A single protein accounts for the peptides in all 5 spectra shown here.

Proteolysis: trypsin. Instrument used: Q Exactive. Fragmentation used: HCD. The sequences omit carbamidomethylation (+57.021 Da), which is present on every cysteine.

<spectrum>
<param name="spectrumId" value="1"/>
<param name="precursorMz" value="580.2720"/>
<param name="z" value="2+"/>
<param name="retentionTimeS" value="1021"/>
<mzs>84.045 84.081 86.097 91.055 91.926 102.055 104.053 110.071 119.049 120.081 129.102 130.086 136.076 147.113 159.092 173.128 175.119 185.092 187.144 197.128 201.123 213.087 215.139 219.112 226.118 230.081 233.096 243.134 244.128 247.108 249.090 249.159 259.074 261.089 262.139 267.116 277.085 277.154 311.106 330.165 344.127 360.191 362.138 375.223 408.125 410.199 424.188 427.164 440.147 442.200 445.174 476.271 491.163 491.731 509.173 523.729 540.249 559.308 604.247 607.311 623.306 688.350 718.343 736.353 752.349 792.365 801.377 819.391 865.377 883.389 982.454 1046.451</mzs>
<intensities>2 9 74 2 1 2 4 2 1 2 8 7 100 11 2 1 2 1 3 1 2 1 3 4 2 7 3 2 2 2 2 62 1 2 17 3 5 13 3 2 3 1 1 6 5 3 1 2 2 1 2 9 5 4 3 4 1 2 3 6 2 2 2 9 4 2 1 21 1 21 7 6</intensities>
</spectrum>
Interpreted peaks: y1 +K = 147.11, y2 +D = 262.14, y3 +I = 375.22, y4 +T = 476.27, y5 +M = 607.31, y6 +E = 736.35, y7 +M(+15.99) = 883.39, y7++ = 442.20, y8 +Y = 1046.45, y8++ = 523.73, b2 +LY = 277.15, b3 +M(+15.99) = 424.19, y1-H2O = 129.10, y1-NH3 = 130.09, y2-H2O = 244.13, y6-H2O = 718.34, y7-CH4SO = 819.39, y7-H2O = 865.38, y7-CH4SO++ = 410.20, y8-CH4SO = 982.45, y8-CH4SO++ = 491.73, b3-CH4SO = 360.19, a2 = 249.16, TI-CO internal = 187.14, TI-H2O internal = 197.13, TI internal = 215.14, MT internal = 233.10, M(+15.99)E-CO internal = 249.09, M(+15.99)E-H2O internal = 259.07, EM internal = 261.09, M(+15.99)E internal = 277.09, YM(+15.99) internal = 311.11, TID internal = 330.17, EMT-H2O internal = 344.13, EMT internal = 362.14, M(+15.99)EM internal = 408.13, YM(+15.99)E internal = 440.15, M(+15.99)EMT internal = 509.17, imm(E-H2O) = 84.05, imm(K-NH3) = 84.08, imm(L/I) = 86.10, imm(E) = 102.06, imm(M) = 104.05, imm(Y) = 136.08
Putative peptide: LYM(+15.99)EMTIDK
Probability: 99%

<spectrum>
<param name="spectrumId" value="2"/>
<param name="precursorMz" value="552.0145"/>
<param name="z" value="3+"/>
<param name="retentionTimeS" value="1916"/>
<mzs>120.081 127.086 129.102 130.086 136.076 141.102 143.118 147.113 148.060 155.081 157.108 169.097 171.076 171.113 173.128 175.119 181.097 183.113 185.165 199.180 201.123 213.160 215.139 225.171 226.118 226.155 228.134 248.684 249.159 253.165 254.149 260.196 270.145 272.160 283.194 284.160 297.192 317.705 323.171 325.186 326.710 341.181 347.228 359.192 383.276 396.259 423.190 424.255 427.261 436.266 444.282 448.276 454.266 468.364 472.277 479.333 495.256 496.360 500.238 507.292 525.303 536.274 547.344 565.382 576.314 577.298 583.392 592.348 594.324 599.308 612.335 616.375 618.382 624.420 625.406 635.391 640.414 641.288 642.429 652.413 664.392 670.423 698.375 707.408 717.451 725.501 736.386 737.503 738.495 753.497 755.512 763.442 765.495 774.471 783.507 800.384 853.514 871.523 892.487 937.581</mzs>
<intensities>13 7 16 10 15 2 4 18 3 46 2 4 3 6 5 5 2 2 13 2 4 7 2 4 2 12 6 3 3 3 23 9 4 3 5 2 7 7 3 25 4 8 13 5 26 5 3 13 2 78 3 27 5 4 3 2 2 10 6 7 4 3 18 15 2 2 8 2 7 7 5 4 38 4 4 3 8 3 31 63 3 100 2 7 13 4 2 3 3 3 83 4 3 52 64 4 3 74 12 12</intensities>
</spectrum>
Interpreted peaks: y1 +K = 147.11, y2 +I = 260.20, y3 +S = 347.23, y4 +T = 448.28, y5 +V = 547.34, y6 +A = 618.38, y7 +V = 717.45, y8 +G = 774.47, y9 +P = 871.52, y9++ = 436.27, b3 +RIL = 383.28, b4 +L = 496.36, b4++ = 248.68, b5 +S = 583.39, b6 +S = 670.42, b7 +L = 783.51, b9 +PG = 937.58, y1-H2O = 129.10, y1-NH3 = 130.09, y9-H2O = 853.51, y9-H2O++ = 427.26, b2-NH3 = 253.17, b2-NH3++ = 127.09, b4-NH3 = 479.33, b5-H2O = 565.38, b5-H2O++ = 283.19, b6-H2O = 652.41, b6-H2O++ = 326.71, b7-H2O = 765.50, a4 = 468.36, a6 = 642.43, a7 = 755.51, VA-CO internal = 143.12, PG internal = 155.08, VA internal = 171.11, LS-CO internal = 173.13, LS-H2O internal = 183.11, LS internal = 201.12, GVA internal = 228.13, PGV internal = 254.15, AVT internal = 272.16, PGVA internal = 325.19, AVTS internal = 359.19, PGVAV internal = 424.26, PGVAVT internal = 525.30
Putative peptide: RILLSSLPGVAVTSIK
Probability: 99%

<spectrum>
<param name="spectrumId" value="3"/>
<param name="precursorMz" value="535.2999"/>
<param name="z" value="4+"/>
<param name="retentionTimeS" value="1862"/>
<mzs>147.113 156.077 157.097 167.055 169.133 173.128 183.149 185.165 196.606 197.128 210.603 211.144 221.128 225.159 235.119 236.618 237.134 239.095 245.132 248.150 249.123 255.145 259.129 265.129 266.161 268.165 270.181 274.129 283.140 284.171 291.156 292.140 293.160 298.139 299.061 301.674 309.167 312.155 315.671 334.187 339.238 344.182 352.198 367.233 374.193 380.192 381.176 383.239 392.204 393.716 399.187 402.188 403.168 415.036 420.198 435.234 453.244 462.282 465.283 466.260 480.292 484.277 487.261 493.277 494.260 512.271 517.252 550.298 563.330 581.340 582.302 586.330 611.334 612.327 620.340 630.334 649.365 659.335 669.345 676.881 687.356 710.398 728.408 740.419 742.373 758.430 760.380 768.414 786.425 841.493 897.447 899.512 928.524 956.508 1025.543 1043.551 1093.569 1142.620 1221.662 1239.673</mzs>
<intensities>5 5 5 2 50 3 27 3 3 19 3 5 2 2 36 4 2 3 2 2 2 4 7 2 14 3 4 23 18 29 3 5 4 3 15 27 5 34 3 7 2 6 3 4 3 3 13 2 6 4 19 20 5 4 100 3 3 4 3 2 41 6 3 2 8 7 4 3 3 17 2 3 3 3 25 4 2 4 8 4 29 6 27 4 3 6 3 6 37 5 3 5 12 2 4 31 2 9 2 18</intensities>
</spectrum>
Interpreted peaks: y1 +K = 147.11, y2 +H = 284.17, y3 +V = 383.24, y4 +P = 480.29, y5 +T = 581.34, y6 +F = 728.41, y7 +I = 841.49, y8 +S = 928.52, y9 +D = 1043.55, y10 +V = 1142.62, y11 +P = 1239.67, y11++ = 620.34, y12++ +I = 676.88, b2 +HP = 235.12, b3 +G = 292.14, b4 +Q = 420.20, b4++ = 210.60, b5 +P = 517.25, b5++ = 259.13, b6 +I = 630.33, b6++ = 315.67, b7 +G = 687.36, b7++ = 344.18, b8 +V = 786.43, b8++ = 393.72, b9 +I = 899.51, y2-H2O = 266.16, y4-H2O = 462.28, y5-H2O = 563.33, y6-H2O = 710.40, y9-H2O = 1025.54, y11-H2O = 1221.66, y11-H2O++ = 611.33, b3-H2O = 274.13, b4-H2O = 402.19, b4-NH3 = 403.17, b6-H2O = 612.33, b7-H2O = 669.35, b8-H2O = 768.41, a4 = 392.20, a8 = 758.43, GV internal = 157.10, PV-CO internal = 169.13, PI-CO internal = 183.15, PV internal = 197.13, PI internal = 211.14, FT-CO internal = 221.13, VH internal = 237.13, FT internal = 249.12, PIG internal = 268.17, IGV internal = 270.18, PGQ internal = 283.14, PVD internal = 312.16, PVH internal = 334.19, PIGV internal = 367.23, PGQP internal = 380.19, PVDS internal = 399.19, TPVH internal = 435.23, PGQPI internal = 493.28, PVDSI internal = 512.27, PGQPIG internal = 550.30, PVDSIF internal = 659.34
Putative peptide: HPGQPIGVIPVDSIFTPVHK
Probability: 99%

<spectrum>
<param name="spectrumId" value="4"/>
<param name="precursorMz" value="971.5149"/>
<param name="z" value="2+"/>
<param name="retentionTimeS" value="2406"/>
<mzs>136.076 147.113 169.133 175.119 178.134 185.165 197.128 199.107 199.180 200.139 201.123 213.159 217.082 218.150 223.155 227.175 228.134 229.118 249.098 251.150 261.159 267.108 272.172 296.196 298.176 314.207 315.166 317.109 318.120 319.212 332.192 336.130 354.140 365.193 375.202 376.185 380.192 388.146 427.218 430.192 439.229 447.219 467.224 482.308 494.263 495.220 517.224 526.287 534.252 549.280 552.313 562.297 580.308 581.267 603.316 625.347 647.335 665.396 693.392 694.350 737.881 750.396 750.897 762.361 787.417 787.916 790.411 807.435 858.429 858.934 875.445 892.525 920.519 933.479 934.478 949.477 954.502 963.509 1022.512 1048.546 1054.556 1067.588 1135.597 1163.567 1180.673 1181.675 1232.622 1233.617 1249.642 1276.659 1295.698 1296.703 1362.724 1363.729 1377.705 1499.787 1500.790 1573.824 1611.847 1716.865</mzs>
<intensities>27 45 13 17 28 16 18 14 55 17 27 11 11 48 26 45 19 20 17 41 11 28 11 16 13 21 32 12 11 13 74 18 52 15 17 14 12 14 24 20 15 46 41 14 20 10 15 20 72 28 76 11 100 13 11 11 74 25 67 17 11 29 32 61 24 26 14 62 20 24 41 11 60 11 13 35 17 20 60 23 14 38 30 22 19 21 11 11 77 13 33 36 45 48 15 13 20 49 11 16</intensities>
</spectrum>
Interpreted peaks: y1 +K = 147.11, y2 +A = 218.15, y3 +N = 332.19, y4 +D = 447.22, y5 +S = 534.25, y6 +L = 647.34, y7 +D = 762.36, y8 +I = 875.45, y9 +F = 1022.51, y10 +L = 1135.60, y11 +N = 1249.64, y12 +L = 1362.72, y13 +H = 1499.79, y13++ = 750.40, y15++ +SE = 858.43, b2 +IL = 227.18, b3 +S = 314.21, b5 +EH = 580.31, b6 +L = 693.39, b7 +N = 807.44, b8 +L = 920.52, b9 +F = 1067.59, b10 +I = 1180.67, b11 +D = 1295.70, y2-H2O = 200.14, y2-NH3 = 201.12, y3-NH3 = 315.17, y4-NH3 = 430.19, y5-NH3 = 517.22, y11-NH3 = 1232.62, b3-H2O = 296.20, b5-H2O = 562.30, b7-NH3 = 790.41, a2 = 199.18, a5 = 552.31, a6 = 665.40, a8 = 892.53, SE internal = 217.08, HL-CO internal = 223.16, LN internal = 228.13, ID internal = 229.12, EH-H2O internal = 249.10, HL internal = 251.15, LF internal = 261.16, EH internal = 267.11, SDN internal = 317.11, SEH-H2O internal = 336.13, SEH internal = 354.14, HLN internal = 365.19, NLF internal = 375.20, FID internal = 376.19, EHL internal = 380.19, SDNA internal = 388.15, LSEH internal = 467.22, y13++ iso1 = 750.90, y15++ iso1 = 858.93, b10 iso1 = 1181.68, y11-NH3 iso1 = 1233.62, b11 iso1 = 1296.70, y12 iso1 = 1363.73, y13 iso1 = 1500.79
Putative peptide: ILSEHLNLFIDLSDNAK
Probability: 99%

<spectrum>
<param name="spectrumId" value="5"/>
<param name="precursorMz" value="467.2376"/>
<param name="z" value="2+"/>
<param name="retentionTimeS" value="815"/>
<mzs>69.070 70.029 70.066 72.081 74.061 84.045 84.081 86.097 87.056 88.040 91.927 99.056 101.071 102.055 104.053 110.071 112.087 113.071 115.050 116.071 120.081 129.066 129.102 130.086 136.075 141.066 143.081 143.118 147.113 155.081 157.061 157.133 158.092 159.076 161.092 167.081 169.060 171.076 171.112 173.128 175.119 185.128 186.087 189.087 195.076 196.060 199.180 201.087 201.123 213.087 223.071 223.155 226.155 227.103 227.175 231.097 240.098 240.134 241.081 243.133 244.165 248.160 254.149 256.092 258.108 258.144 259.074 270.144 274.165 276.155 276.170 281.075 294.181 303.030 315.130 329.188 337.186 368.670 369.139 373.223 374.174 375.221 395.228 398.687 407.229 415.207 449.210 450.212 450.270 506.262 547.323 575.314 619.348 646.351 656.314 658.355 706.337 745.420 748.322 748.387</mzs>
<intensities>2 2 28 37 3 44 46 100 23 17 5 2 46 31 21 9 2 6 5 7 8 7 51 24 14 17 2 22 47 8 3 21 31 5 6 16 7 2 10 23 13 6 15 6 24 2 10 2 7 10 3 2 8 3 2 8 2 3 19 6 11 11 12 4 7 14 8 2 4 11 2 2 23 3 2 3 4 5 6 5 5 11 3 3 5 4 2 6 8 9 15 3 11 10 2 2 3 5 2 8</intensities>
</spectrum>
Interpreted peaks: y1 +K = 147.11, y2 +E = 276.16, y3 +V = 375.22, y4 +M = 506.26, y5 +I = 619.35, y6 +E = 748.39, b2 +NA = 186.09, b3 +E = 315.13, y1-H2O = 129.10, y1-NH3 = 130.09, y2-H2O = 258.14, b2-NH3 = 169.06, a1 = 87.06, a2 = 158.09, EIM internal = 374.17, imm(V) = 72.08, imm(E-H2O) = 84.05, imm(K-NH3) = 84.08, imm(L/I) = 86.10, imm(E) = 102.06, imm(M) = 104.05
Putative peptide: NAEIMVEK
Probability: 99%

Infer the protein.
DNA-directed RNA polymerase subunit alpha (rpoA, A3DJK1, Acetivibrio thermocellus).

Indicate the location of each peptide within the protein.
RILLSSLPGVAVTSIK (42-57), LYMEMTIDK (136-144), HPGQPIGVIPVDSIFTPVHK (156-175), ILSEHLNLFIDLSDNAK (216-232), NAEIMVEK (233-240).

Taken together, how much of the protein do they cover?
Covered residues: 70/315 (22%).